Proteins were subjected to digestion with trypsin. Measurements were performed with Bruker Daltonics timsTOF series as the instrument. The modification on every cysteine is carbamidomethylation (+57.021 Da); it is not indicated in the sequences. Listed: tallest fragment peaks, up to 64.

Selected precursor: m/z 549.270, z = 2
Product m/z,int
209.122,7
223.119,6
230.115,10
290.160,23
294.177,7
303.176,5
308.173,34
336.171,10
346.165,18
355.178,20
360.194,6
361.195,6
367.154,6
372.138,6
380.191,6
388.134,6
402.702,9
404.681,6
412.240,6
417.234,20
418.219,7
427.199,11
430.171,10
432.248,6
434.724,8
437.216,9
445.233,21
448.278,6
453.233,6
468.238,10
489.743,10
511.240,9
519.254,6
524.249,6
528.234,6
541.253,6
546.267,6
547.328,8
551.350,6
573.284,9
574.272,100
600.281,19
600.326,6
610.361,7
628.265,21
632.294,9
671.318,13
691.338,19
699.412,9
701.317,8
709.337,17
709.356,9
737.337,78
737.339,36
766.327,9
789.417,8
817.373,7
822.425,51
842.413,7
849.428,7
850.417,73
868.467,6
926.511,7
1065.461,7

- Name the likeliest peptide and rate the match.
  HGLHEYLQT
Confidence: 0.95
Other contenders: none in contention

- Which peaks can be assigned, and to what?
  308.173 (b3) | 445.233 (b4) | 223.119 (b4(2+)) | 574.272 (b5) | 737.337 (b6) | 850.417 (b7) | 489.743 (b8(2+)) | 230.115 (y2-H2O) | 290.160 (b3-H2O) | 417.234 (a4) | 709.337 (a6) | 822.425 (a7) | 380.191 (int(LHE)) | 430.171 (int(HEY)) | 437.216 (int(GLHE))

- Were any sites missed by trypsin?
  No missed cleavages.

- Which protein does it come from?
  Lactaldehyde dehydrogenase (aldA, P25553, Escherichia coli), residues 464 to 472.

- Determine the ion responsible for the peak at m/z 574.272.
  That's b5 at m/z 574.272, in other words the first 5 residues (HGLHE), charge 1+.